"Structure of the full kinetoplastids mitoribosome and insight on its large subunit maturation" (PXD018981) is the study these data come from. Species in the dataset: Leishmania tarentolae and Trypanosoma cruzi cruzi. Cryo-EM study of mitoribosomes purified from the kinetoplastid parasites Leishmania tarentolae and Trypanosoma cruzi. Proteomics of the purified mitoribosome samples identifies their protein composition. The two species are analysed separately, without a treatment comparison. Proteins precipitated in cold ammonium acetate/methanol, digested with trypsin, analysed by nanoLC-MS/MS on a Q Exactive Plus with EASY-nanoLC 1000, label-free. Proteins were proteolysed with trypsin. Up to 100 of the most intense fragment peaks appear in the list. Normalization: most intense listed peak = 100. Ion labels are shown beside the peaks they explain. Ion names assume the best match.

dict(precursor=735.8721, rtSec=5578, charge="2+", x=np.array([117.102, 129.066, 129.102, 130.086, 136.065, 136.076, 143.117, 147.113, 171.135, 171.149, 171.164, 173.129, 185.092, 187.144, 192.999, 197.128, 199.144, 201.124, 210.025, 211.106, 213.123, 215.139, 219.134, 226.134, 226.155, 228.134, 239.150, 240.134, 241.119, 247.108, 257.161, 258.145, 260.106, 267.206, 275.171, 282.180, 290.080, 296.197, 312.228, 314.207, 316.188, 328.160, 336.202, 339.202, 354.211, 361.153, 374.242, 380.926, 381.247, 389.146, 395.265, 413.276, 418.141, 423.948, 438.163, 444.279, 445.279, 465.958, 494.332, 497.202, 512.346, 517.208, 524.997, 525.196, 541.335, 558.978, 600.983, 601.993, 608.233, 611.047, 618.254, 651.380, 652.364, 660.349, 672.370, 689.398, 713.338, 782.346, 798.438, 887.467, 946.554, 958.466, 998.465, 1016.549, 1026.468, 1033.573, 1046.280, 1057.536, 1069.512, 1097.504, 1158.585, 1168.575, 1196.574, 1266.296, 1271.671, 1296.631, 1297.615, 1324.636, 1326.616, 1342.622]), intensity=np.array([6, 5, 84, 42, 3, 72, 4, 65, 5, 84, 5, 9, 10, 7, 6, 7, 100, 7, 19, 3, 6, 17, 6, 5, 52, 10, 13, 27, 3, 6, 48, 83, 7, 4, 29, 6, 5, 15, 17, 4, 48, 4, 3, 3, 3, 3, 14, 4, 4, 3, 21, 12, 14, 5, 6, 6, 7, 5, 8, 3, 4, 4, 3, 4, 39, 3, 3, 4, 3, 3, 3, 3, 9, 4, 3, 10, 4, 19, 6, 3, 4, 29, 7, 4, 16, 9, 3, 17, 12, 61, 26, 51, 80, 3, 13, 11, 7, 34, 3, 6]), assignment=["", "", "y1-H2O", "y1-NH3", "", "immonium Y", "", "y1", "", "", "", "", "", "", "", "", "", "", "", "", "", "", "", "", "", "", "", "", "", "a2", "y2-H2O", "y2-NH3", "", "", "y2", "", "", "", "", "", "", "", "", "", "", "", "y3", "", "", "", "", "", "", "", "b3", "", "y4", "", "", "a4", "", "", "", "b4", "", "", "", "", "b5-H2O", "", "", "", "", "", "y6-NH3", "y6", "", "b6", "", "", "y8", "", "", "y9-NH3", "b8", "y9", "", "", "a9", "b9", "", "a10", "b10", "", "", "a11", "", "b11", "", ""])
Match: (pyro)-QYYSTRPFAVQK 99%
Modified residues: cyclisation to pyroglutamate on the N-terminus | Precursor mass error: -0.5 ppm | Bond coverage: 7 of 11 | Protein: Ribosomal protein L22p/L17e (LtaPh_2208300, A0A640KFR6) | Location: 41-52 | Order taken from the database: Q1-Y3, T5-R6, P7-F8
Probable co-eluting peptide: VVLTVC(cam)EQPKPSI (2+), giving 199.144 [b2], 219.134 [y2], 312.228 [b3], 316.188 [y3], 413.276 [b4], 444.279 [y4], 512.346 [b5], 541.335 [y5], 798.438 [y7], 958.466 [y8], 1057.536 [y9], 1158.585 [y10], 1271.671 [y11]